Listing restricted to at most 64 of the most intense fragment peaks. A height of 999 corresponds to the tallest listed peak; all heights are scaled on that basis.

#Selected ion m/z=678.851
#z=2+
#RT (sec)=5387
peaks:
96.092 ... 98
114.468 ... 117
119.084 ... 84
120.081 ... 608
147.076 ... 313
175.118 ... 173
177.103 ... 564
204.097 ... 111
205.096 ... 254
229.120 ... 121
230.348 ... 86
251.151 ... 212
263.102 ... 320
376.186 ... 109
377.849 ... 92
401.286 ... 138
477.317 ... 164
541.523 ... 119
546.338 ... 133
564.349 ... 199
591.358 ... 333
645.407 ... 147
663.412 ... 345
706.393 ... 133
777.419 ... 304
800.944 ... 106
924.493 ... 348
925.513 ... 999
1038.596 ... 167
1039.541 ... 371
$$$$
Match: GFLDFADW[Trp->Kynurenin]LIR
Certainty: 90%
Next best: n/a
Mods: oxidation to kynurenine on W8 | Molecular formula: C65H93N15O17 | Protein's organism: Aspergillus brasiliensis | Stretches of unproven order: G1-F2, L3-D4
Fragment assignments: immonium F 120.081, y1 175.118, a2 177.103, b2 205.096, int. DF 263.102, int. FLD 376.186, y3 401.286, y4 591.358, y5 706.393, y6 777.419, y7 924.493

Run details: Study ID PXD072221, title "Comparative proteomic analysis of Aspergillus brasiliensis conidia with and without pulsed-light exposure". The sample derives from Aspergillus brasiliensis CBS 101740. Sample details: strain: CBS 101740; material: conidia; treatment: pulsed light; dose: 1.24 J/cm2. Proteins were subjected to digestion with trypsin. The experiment used Q Exactive HF as its mass spectrometer.